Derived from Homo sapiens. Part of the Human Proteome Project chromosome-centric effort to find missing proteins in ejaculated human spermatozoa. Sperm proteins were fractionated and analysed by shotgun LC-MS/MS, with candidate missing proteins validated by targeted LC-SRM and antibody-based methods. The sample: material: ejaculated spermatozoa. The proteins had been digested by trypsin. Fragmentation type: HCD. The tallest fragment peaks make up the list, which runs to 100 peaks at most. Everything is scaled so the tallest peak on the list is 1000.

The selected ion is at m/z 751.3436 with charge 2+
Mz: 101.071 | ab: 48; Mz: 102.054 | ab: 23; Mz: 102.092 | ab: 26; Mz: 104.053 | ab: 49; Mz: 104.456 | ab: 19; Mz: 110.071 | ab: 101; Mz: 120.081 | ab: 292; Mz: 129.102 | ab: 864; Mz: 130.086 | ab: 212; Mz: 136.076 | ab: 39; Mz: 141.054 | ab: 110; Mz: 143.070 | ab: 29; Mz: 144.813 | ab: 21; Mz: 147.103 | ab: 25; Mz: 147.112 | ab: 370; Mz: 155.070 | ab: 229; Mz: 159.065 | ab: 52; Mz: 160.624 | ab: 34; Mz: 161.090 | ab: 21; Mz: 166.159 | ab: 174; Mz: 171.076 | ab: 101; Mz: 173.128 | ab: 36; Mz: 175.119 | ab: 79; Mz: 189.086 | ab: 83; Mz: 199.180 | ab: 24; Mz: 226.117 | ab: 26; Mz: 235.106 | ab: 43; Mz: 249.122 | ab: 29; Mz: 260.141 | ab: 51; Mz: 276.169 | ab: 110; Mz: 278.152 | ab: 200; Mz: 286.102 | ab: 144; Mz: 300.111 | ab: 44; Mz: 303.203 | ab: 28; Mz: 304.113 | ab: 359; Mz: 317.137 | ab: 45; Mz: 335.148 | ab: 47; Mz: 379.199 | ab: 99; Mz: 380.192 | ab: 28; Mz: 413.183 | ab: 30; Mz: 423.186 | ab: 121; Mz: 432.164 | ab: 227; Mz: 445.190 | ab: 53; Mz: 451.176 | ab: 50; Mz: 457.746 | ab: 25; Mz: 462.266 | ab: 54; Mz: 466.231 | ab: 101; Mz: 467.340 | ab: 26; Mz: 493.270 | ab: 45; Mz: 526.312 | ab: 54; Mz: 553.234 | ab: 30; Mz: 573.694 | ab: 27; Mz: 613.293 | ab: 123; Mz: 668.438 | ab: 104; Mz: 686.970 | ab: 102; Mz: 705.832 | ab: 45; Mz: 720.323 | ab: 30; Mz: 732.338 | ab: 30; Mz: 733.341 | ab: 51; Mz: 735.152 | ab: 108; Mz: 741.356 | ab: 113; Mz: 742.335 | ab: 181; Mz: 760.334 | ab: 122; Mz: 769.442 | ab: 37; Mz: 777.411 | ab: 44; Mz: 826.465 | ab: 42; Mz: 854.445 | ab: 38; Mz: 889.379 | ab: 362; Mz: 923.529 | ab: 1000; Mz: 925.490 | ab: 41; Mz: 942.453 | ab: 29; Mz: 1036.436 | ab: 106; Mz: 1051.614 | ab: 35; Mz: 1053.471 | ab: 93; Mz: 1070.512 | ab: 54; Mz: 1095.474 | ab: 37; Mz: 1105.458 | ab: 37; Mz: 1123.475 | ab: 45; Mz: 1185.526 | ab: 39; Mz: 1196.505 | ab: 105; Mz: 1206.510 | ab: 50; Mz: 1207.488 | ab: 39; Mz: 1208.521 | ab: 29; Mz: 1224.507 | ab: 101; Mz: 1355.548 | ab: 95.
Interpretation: C[Carbamidomethyl]RN[Deamidated]QSLEFSTMK (prob. 99%)
Precursor error: +1.7 ppm
From protein: A-kinase anchor protein 4 (AKAP4, Q5JQC9)
Species: Homo sapiens
Order not fixed by the main ion series: C1-R2, S5-L6
Peak annotations:
| m/z | ion |
|---|---|
| 147.112 | y1 +K |
| 278.152 | y2 +M |
| 379.199 | y3 +T |
| 466.231 | y4 +S |
| 613.293 | y5 +F |
| 742.335 | y6 +E |
| 942.453 | y8 +SL |
| 1070.512 | y9 +Q |
| 1185.526 | y10 +N[Deamidated] |
| 317.137 | b2 +C[Carbamidomethyl]R |
| 432.164 | b3 +N[Deamidated] |
| 760.334 | b6 +QSL |
| 889.379 | b7 +E |
| 445.190 | b7(2+) |
| 1036.436 | b8 +F |
| 1123.475 | b9 +S |
| 1224.507 | b10 +T |
| 1355.548 | b11 +M |
| 129.102 | y1-H2O |
| 130.086 | y1-NH3 |
| 260.141 | y2-H2O |
| 1053.471 | y9-NH3 |
| 300.111 | b2-NH3 |
| 1105.458 | b9-H2O |
| 553.234 | b9-H2O(2+) |
| 1206.510 | b10-H2O |
| 1207.488 | b10-NH3 |
| 732.338 | a6 |
| 1095.474 | a9 |
| 101.071 | imm. Q |
| 102.054 | imm. E |
| 104.053 | imm. M |
| 120.081 | imm. F |